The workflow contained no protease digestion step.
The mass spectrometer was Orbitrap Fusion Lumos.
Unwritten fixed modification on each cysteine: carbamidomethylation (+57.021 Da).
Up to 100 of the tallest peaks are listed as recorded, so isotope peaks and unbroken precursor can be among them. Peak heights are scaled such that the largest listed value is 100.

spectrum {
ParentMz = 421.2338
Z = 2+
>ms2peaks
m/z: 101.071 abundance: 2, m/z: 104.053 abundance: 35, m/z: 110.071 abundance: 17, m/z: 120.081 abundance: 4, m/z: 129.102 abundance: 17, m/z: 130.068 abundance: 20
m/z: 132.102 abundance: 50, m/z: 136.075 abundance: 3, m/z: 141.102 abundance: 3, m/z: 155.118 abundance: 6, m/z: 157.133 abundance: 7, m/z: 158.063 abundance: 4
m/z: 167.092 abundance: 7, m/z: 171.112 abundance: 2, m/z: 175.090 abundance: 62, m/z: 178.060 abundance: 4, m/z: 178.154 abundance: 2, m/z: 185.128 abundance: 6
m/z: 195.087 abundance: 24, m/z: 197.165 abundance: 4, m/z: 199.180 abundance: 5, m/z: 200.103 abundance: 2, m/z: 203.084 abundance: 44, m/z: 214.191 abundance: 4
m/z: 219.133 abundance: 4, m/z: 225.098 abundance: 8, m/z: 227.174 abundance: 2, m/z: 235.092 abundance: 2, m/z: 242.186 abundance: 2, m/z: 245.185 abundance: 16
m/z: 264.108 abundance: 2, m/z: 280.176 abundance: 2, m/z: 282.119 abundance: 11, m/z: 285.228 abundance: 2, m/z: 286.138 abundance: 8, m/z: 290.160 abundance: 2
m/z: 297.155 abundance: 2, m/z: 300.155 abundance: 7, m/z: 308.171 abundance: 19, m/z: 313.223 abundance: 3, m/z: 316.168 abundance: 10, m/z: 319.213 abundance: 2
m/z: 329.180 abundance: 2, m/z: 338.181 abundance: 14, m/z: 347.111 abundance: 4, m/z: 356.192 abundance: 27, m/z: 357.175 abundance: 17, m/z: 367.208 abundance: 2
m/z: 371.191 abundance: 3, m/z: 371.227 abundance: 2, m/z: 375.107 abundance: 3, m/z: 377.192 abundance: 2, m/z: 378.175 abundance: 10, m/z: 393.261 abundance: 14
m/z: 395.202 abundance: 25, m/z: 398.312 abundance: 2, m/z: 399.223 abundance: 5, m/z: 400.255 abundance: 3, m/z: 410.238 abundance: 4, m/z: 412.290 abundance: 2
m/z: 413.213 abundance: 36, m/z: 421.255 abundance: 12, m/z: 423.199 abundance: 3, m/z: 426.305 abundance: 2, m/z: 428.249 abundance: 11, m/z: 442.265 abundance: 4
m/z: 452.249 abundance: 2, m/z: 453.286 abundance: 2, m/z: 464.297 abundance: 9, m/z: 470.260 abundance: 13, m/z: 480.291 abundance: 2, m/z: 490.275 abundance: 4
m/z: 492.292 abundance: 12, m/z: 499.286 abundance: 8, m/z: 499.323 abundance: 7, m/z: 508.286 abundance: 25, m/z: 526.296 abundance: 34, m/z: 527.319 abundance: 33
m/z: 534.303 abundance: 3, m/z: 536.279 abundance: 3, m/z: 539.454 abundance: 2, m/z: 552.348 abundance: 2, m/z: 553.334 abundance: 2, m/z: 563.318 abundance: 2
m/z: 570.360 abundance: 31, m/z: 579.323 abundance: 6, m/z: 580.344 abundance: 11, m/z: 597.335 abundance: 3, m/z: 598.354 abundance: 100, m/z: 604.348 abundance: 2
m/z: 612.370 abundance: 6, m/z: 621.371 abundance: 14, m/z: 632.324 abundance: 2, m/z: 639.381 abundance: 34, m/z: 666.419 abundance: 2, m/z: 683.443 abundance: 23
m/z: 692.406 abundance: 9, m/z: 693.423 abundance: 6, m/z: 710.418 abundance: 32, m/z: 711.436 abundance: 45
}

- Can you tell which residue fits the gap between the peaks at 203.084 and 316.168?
  The interval measures 113.084 and matches leucine or isoleucine (L/I), residue mass 113.084.

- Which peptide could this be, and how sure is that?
  - MALLGHSL | 0.99

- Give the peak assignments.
  m/z 104.053: imm. M
m/z 110.071: imm. H
m/z 132.102: y1
m/z 157.133: internal AL-CO
m/z 167.092: internal GH-CO
m/z 171.112: internal LG
m/z 175.090: a2
m/z 185.128: internal AL
m/z 195.087: internal GH
m/z 199.180: internal LL-CO
m/z 203.084: b2
m/z 219.133: y2
m/z 225.098: internal HS
m/z 227.174: internal LL
m/z 264.108: internal GHS-H2O
m/z 282.119: internal GHS
m/z 308.171: internal LGH
m/z 316.168: b3
m/z 338.181: y3-H2O
m/z 356.192: y3
m/z 395.202: y4-H2O
m/z 413.213: y4
m/z 421.255: internal LLGH
m/z 508.286: y5-H2O
m/z 526.296: y5
m/z 621.371: y6-H2O
m/z 639.381: y6
m/z 692.406: y7-H2O
m/z 710.418: y7